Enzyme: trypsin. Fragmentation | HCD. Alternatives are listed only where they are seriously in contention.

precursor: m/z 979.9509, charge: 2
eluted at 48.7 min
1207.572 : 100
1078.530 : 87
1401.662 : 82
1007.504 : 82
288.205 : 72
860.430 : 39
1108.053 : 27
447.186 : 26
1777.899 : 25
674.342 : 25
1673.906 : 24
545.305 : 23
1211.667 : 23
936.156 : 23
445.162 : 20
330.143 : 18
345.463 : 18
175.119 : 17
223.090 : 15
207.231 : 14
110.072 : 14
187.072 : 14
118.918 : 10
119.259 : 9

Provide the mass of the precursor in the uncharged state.
From (m/z − 1.00728) × 2 we get 1957.887 Da.

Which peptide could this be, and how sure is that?
N[Deamidated]AEELGHEAFWEQELR - confident

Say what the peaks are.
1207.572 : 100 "y9+"
1078.530 : 87 "y8+"
1401.662 : 82 "y11+"
1007.504 : 82 "y7+"
288.205 : 72 "y2+"
860.430 : 39 "y6+"
1108.053 : 27 "?"
447.186 : 26 "?"
1777.899 : 25 "?"
674.342 : 25 "y5+"
1673.906 : 24 "?"
545.305 : 23 "y4+"
1211.667 : 23 "?"
936.156 : 23 "?"
445.162 : 20 "b4+"
330.143 : 18 "?"
345.463 : 18 "?"
175.119 : 17 "y1+"
223.090 : 15 "?"
207.231 : 14 "?"
110.072 : 14 "imm(H)"
187.072 : 14 "b2+"
118.918 : 10 "?"
119.259 : 9 "?"

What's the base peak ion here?
Peak m/z 1207.572 -> y9+: the last 9 residues (EAFWEQELR), charge 1+.